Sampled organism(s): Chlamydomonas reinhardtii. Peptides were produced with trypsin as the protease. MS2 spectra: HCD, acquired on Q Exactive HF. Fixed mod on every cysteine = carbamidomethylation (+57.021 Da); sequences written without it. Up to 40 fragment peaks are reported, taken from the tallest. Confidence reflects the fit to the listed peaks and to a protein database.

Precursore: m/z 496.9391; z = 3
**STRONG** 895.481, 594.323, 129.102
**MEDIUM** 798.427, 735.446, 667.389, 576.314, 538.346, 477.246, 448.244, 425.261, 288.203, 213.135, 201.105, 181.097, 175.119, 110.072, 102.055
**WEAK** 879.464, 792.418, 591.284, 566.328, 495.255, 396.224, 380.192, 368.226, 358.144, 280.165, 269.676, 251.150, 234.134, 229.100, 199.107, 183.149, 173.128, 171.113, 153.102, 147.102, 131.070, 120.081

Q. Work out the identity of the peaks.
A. 175.119: y1, 288.203: y2, 425.261: y3, 213.135: y3(2+), 538.346: y4, 269.676: y4(2+), 667.389: y5, 798.427: y6, 895.481: y7, 448.244: y7(2+), 495.255: b5, 594.323: b6, 477.246: b5-H2O, 576.314: b6-H2O, 566.328: a6, 171.113: PT-CO internal, 181.097: PT-H2O internal, 199.107: PT internal, 201.105: PM-CO internal, 229.100: PM internal, 251.150: LH internal, 358.144: PME internal, 380.192: ELH internal, 102.055: imm(E), 110.072: imm(H)

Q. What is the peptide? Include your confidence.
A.
  [-17.0265]-QGKPTVPMELHLR | high